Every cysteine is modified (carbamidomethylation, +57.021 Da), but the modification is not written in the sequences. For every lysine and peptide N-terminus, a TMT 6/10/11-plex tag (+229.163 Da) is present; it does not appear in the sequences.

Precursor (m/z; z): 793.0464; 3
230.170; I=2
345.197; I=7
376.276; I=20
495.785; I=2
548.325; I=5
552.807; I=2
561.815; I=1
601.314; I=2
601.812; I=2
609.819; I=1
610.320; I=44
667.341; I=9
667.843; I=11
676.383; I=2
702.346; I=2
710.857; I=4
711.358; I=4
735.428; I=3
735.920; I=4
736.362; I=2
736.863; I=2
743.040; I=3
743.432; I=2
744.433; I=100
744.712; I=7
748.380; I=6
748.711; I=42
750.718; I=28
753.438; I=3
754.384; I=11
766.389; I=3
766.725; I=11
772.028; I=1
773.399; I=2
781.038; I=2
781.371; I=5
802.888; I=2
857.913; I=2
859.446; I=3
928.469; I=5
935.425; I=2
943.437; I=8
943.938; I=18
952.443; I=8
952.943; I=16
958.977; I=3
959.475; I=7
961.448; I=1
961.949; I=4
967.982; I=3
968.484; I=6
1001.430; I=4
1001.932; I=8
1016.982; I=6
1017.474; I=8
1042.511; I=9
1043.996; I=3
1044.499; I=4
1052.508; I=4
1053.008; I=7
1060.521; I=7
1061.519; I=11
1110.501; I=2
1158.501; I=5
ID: DSSNKNDNSS[+79.9663]NQGDK (95%); else DSSNKNDNS[+79.9663]SNQGDK (5%)
The peaks do not settle the modification site.
Elemental formula: C83[13C]12H157N25[15N]3O40P
Calculated mass: 2376.1163 Da
Error: +0.4 ppm
Backbone bonds with an ion: 9 of 14
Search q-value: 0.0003
Protein match: Uncharacterized protein (PF3D7_0706500, C0H4L6)
Taxon: Plasmodium falciparum
Measured neutral mass: 2376.117 Da
Order taken from the database: S2-K5, S10-N11, G13-D14
Ion assignments under the best match: 376.28 = y1 +K, 548.33 = y3 +GD, 676.38 = y4 +Q, 1158.50 = y8, 345.20 = b1 +D, 495.79 = b5^2+, 552.81 = b6^2+ +N, 610.32 = b7^2+ +D, 667.34 = b8^2+ +N, 710.86 = b9^2+ +S, 1001.43 = b14^2+, 773.40 = y5-17, 859.45 = y6-98, 1060.52 = y8-98, 967.98 = y14-98^2+, 601.31 = b7-18^2+, 601.81 = b7-17^2+, 702.35 = b9-17^2+, 952.44 = b14-98^2+, 230.17 = intact tag, 667.84 = b8^2+ 13C, 711.36 = b9^2+ 13C, 952.94 = b14-98^2+ 13C, 968.48 = y14-98^2+ 13C, 1001.93 = b14^2+ 13C

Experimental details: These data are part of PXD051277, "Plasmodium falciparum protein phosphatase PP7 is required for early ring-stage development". The sample material stems from Plasmodium falciparum 3D7. Digested with trypsin. Recorded with CID fragmentation (instrument: Orbitrap Eclipse).